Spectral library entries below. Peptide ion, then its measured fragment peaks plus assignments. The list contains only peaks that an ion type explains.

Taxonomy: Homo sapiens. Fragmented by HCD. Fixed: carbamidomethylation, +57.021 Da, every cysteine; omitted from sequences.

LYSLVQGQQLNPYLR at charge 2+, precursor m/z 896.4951
> 101.071; 13 <immonium Q>
> 136.076; 57 <immonium Y>
> 173.128; 13 <internal SL-CO>
> 175.119; 54 <y1>
> 185.165; 13 <internal LV-CO>
> 201.124; 29 <internal SL>
> 213.160; 14 <internal LV>
> 223.107; 59 <internal YS-CO>
> 228.134; 18 <internal VQ>
> 249.160; 50 <a2>
> 251.102; 72 <internal YS>
> 277.155; 44 <b2>
> 288.203; 14 <y2>
> 300.192; 22 <internal SLV>
> 346.176; 72 <b3-H2O>
> 364.186; 62 <b3>
> 459.259; 27 <b4-H2O>
> 463.256; 12 <internal YSLV>
> 548.319; 93 <y4>
> 662.363; 43 <y5>
> 775.448; 27 <y6>
> 903.505; 28 <y7>
> 1031.563; 17 <y8>
> 1088.584; 100 <y9>
> 1199.623; 25 <y10-NH3>
> 1216.645; 88 <y10>
> 1315.713; 31 <y11>
Certainty: firm

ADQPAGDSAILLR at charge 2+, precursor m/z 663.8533
> 159.077; 2 <a2>
> 175.119; 8 <y1>
> 187.072; 18 <b2>
> 244.093; 7 <internal DQ>
> 287.136; 6 <a3>
> 288.204; 6 <y2>
> 297.121; 3 <b3-H2O>
> 298.103; 2 <b3-NH3>
> 315.131; 36 <b3>
> 341.147; 3 <internal DQP>
> 401.289; 12 <y3>
> 412.183; 2 <b4>
> 483.220; 5 <b5>
> 506.794; 70 <y10^2>
> 514.373; 5 <y4>
> 561.819; 21 <y11-H2O^2>
> 570.824; 8 <y11^2>
> 585.412; 2 <y5>
> 655.347; 6 <prec-NH3^2>
> 672.440; 14 <y6>
> 787.474; 4 <y7>
> 844.488; 24 <y8>
> 915.531; 11 <y9>
> 1012.581; 100 <y10>
> 1123.608; 2 <y11-NH3>
Certainty: firm

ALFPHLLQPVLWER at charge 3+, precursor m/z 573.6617
> 101.071; 13 <immonium Q>
> 110.071; 28 <immonium H>
> 120.080; 81 <immonium F>
> 157.133; 100 <a2>
> 159.091; 8 <immonium W>
> 169.133; 40 <internal PV-CO>
> 175.118; 40 <y1>
> 185.128; 43 <b2>
> 197.128; 16 <internal PV>
> 223.155; 17 <internal HL-CO>
> 235.118; 56 <internal PH>
> 251.149; 25 <internal HL>
> 310.212; 9 <internal PVL>
> 348.202; 17 <internal PHL>
> 382.184; 8 <internal FPH>
> 400.222; 8 <y6^2>
> 461.286; 13 <internal PHLL>
> 490.239; 34 <y3>
> 495.267; 8 <internal LFPH>
> 589.344; 14 <internal PHLLQ>
> 603.323; 82 <y4>
> 645.868; 11 <y10^2>
> 679.393; 13 <b6>
> 702.390; 19 <y5>
> 792.469; 11 <b7>
> 799.443; 93 <y6>
> 920.535; 22 <b8>
> 927.505; 14 <y7>
> 1040.586; 26 <y8>
> 1153.673; 15 <y9>
Certainty: firm